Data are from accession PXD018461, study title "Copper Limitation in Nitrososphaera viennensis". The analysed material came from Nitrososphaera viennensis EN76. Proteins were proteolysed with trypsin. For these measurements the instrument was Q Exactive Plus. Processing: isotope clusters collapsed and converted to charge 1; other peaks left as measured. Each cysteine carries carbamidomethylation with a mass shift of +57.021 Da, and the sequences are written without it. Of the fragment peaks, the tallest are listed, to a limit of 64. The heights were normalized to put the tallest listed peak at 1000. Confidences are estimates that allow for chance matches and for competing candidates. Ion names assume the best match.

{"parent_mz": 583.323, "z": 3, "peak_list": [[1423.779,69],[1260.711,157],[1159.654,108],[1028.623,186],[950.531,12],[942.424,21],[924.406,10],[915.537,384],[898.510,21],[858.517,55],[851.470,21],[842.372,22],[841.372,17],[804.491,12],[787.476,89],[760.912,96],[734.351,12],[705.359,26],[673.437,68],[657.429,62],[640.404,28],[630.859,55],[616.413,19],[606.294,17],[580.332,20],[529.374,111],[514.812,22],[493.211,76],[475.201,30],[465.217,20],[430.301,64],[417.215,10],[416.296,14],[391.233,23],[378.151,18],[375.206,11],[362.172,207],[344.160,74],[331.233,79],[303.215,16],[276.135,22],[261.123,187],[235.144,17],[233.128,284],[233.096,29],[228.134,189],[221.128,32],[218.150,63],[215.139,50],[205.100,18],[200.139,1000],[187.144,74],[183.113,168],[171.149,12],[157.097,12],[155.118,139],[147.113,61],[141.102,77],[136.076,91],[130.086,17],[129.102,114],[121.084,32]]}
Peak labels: 147.113 (y1+ +K) | 303.215 (y2+ +R) | 416.296 (y3+ +L) | 529.374 (y4+ +I) | 616.413 (y5+ +S) | 673.437 (y6+ +G) | 787.476 (y7+ +N) | 858.517 (y8+ +A) | 915.537 (y9+ +G) | 1028.623 (y10+ +L) | 514.812 (y10++) | 1159.654 (y11+ +M) | 580.332 (y11++) | 1260.711 (y12+ +T) | 630.859 (y12++) | 1423.779 (y13+ +Y) | 760.912 (y14++ +P) | 228.134 (b2+ +NI) | 129.102 (y1-H2O+) | 130.086 (y1-NH3+) | 898.510 (y9-NH3+) | 200.139 (a2+) | 205.100 (int TM-CO) | 233.096 (int TM) | 233.128 (int PY-CO) | 261.123 (int PY) | 344.160 (int PYT-H2O) | 362.172 (int PYT) | 493.211 (int PYTM) | 606.294 (int PYTML) | 136.076 (imm(Y))
Peptide: NIPYTMLGANGSILRK [0.99]
Modified residues: none | Calculated mass: 1746.9451 Da | Matched intensity: 76% | Bond coverage: 14 of 15 | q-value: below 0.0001 | From protein: Putative rhodanese sulfurtransferase (NVIE_025130, A0A060HUL3) | Residues: 215-230